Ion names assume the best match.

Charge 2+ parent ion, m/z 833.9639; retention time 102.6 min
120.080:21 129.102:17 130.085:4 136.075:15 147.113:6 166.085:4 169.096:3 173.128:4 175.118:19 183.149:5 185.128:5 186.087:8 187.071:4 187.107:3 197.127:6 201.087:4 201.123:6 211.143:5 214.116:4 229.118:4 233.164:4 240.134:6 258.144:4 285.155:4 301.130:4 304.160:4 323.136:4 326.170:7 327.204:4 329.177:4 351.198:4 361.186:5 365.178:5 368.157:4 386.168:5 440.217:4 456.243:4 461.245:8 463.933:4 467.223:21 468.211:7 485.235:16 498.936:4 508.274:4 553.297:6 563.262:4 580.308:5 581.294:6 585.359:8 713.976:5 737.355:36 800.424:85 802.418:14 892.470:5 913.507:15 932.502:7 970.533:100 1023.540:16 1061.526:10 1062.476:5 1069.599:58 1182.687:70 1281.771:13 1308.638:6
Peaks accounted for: 970.533 = y9, 800.424 = y7, 1182.687 = y11, 1069.599 = y10, 467.223 = b5-H2O, 175.118 = y1, 485.235 = b5, 913.507 = y8, 186.087 = internal AN, 461.245 = y4, 468.211 = b5-NH3, 581.294 = b6-NH3, 580.308 = b6-H2O, 386.168 = b4, 183.149 = internal IP-CO, 211.143 = internal IP, 368.157 = b4-H2O, 201.087 = b2, 285.155 = internal ANV, 214.116 = internal NV, 327.204 = internal NVL
Possible peptides: {"EAANVLVGIPLETGQR": 0.99}
Modifications: none
Monoisotopic mass: 1665.9050 Da
Precursor mass error: +5.0 ppm
Share of listed intensity explained: 60%
Cleavages seen: 9 of 15
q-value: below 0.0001
Organism: Mytilus edulis
Residues the ladder does not order: E1-A2, A3-N4, P10-E12, T13-Q15

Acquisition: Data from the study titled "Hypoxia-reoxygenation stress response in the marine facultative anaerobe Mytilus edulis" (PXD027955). Sample: Mytilus edulis. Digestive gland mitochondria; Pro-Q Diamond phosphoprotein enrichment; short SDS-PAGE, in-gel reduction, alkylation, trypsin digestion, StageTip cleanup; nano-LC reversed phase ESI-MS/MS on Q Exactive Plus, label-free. Recorded for this sample: material: digestive gland mitochondria; extract: phosphoprotein enrichment; treatment: normoxic control. Enzyme: trypsin.